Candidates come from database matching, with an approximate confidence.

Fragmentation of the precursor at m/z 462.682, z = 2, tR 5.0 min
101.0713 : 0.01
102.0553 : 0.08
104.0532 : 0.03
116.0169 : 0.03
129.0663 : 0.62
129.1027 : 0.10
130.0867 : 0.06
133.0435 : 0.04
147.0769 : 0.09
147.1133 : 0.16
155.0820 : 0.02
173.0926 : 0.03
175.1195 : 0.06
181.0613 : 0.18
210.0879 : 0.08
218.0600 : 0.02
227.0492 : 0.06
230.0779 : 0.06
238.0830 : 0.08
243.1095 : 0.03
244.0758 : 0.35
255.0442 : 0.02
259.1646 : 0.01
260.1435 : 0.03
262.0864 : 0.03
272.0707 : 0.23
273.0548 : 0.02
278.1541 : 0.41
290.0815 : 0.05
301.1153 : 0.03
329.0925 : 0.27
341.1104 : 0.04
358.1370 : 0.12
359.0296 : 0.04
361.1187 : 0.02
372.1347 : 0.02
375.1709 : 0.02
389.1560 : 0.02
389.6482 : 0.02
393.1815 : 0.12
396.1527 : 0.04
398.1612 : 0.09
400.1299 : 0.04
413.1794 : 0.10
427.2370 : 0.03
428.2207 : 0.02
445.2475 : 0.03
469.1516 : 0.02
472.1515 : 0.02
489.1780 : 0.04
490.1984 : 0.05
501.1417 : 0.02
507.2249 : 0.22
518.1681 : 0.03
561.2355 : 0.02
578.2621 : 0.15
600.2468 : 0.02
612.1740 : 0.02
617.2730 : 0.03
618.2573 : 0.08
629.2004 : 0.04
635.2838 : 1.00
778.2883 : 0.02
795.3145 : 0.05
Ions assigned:
147.1133  y1 +K
278.1541  y2 +M
393.1815  y3 +D
507.2249  y4 +N
578.2621  y5 +A
635.2838  y6 +G
795.3145  y7 +C(+57.02)
398.1612  y7++
290.0815  b2 +EC(+57.02)
129.1027  y1-H2O
130.0867  y1-NH3
260.1435  y2-H2O
375.1709  y3-H2O
490.1984  y4-NH3
561.2355  y5-NH3
617.2730  y6-H2O
618.2573  y6-NH3
778.2883  y7-NH3
389.1560  y7-H2O++
389.6482  y7-NH3++
272.0707  b2-H2O
329.0925  b3-H2O
400.1299  b4-H2O
629.2004  b6-H2O
102.0553  a1
262.0864  a2
101.0713  internal GA-CO
129.0663  internal GA
218.0600  internal C(+57.02)G
230.0779  internal ND
243.1095  internal GAN
301.1153  internal AND
358.1370  internal GAND
361.1187  internal NDM
104.0532  immonium M
133.0435  immonium C(cam)
Proposed peptide: EC(+57.02)GANDMK
ID confidence: confident, 99%
Modifications: carbamidomethylation on C2
Molecular formula: C34H57N11O15S2
Monoisotopic mass: 923.3477 Da
Bond coverage: 7 of 7
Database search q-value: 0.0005
Source protein: Uromodulin (UMOD, P07911)
Position in protein: 334-341
Cleavage: one end was not made by the enzyme
Residues whose order the peaks leave open: none

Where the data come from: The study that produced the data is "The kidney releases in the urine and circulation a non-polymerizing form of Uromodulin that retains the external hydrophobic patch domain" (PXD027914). The sample originates from Homo sapiens. The sample: method: Orbitrap Fusion Lumos, trypsin digest, EThcD. Protein cleavage by trypsin. For these spectra the fragmentation method was HCD.